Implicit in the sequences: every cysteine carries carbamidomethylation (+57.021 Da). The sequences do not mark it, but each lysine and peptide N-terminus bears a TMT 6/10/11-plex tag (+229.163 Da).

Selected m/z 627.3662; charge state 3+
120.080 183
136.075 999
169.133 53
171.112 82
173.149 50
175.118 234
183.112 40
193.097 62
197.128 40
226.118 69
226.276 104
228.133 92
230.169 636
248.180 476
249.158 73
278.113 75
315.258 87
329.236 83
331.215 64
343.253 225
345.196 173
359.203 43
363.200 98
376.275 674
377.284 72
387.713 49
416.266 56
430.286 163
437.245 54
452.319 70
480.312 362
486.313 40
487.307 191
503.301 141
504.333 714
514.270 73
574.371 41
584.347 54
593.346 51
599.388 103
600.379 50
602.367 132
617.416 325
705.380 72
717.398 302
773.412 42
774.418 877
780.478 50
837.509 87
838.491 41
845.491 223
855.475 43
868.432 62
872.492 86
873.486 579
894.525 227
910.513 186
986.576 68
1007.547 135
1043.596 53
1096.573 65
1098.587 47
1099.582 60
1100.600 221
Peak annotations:
m/z 136.075: Y immonium
m/z 171.112: LG internal
m/z 228.133: LGG internal
m/z 230.169: intact tag
m/z 278.113: GGY internal
m/z 329.236: b1
m/z 376.275: y1
m/z 416.266: b2
m/z 487.307: y2-NH3
m/z 503.301: b3
m/z 504.333: y2
m/z 574.371: a4
m/z 602.367: b4
m/z 617.416: y3
m/z 717.398: b5
m/z 774.418: b6
m/z 780.478: y4
m/z 837.509: y5
m/z 845.491: a7
m/z 855.475: b7-H2O
m/z 873.486: b7
m/z 894.525: y6
m/z 986.576: b8
m/z 1043.596: b9
m/z 1100.600: b10
Candidates:
1. VSSVDGVLGGYIQK	99%
PTMs: only the fixed ones
Elemental formula: C79[13C]8H144N18[15N]2O25
Calculated mass: 1879.0821 Da
Mass error: -2.8 ppm
Bonds covered: 13 of 13
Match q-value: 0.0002
Organism: Homo sapiens
Order not shown by the fragments: none

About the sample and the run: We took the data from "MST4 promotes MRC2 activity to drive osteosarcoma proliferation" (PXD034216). Sample species: Homo sapiens. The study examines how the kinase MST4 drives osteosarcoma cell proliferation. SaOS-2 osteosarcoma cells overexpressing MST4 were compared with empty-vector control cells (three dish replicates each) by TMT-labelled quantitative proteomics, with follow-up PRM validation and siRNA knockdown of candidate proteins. Conditions of this sample: strain: SaOS-2; material: osteosarcoma cells; tmt mix: MST4 overexpression and empty vector control, three replicates each. Proteins were proteolysed with trypsin. Mass spectrometer Orbitrap Fusion, fragmentation HCD.